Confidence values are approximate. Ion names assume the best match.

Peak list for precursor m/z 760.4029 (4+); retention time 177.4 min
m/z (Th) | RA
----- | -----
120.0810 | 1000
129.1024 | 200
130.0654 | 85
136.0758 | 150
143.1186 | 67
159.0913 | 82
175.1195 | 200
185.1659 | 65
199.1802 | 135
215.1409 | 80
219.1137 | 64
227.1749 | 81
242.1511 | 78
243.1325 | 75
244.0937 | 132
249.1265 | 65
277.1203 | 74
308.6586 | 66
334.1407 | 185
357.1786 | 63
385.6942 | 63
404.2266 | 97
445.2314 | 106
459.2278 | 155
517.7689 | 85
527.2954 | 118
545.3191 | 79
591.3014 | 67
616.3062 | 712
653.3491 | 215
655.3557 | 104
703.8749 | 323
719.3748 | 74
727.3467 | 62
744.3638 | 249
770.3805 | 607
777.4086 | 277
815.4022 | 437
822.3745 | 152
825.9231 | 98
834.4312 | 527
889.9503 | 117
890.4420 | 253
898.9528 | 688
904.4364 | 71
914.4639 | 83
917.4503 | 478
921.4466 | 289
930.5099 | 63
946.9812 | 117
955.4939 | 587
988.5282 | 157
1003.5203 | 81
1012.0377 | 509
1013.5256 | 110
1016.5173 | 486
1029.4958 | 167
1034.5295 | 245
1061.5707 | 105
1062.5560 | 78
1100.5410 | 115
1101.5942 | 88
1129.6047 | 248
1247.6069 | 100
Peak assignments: 175.1195 -> y1; 545.3191 -> y9²⁺; 653.3491 -> y11²⁺; 703.8749 -> y12²⁺; 777.4086 -> y13²⁺; 834.4312 -> y14²⁺; 898.9528 -> y15²⁺; 955.4939 -> y16²⁺; 1012.0377 -> y17²⁺; 1061.5707 -> y18²⁺; 527.2954 -> b5; 655.3557 -> b6; 770.3805 -> b7; 385.6942 -> b7²⁺; 917.4503 -> b8; 459.2278 -> b8²⁺; 1016.5173 -> b9; 1129.6047 -> b10; 930.5099 -> y7-NH3; 825.9231 -> y14-NH3²⁺; 889.9503 -> y15-H2O²⁺; 890.4420 -> y15-NH3²⁺; 946.9812 -> y16-NH3²⁺; 1003.5203 -> y17-NH3²⁺; 988.5282 -> a9; 1013.5256 -> parent³⁺; 199.1802 -> internal-LL-CO; 215.1409 -> internal-LE-CO; 219.1137 -> internal-AF; 227.1749 -> internal-LL; 243.1325 -> internal-LE; 244.0937 -> internal-QD; 249.1265 -> internal-FT; 357.1786 -> internal-LEN; 120.0810 -> imm(F)
Putative IDs:
* DRVGVQDFVLLENFTSEAAFIENLRR - fairly confident
Modifications: none
Calculated mass: 3037.5621 Da
Taxon: Homo sapiens
Stretches of unproven order: D1-V5, S16-E17, A18-R25

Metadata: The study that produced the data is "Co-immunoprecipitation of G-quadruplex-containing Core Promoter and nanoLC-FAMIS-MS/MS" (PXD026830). The sample was prepared from Homo sapiens. Experimental condition: strain: HEK293T; material: nuclear extract; extract: pull-down with biotinylated G4-containing core promoter DNA; treatment: TMPyP4; dose: 20 µM. The digest was prepared with trypsin. Which instrument and fragmentation? Orbitrap Exploris 480 and HCD.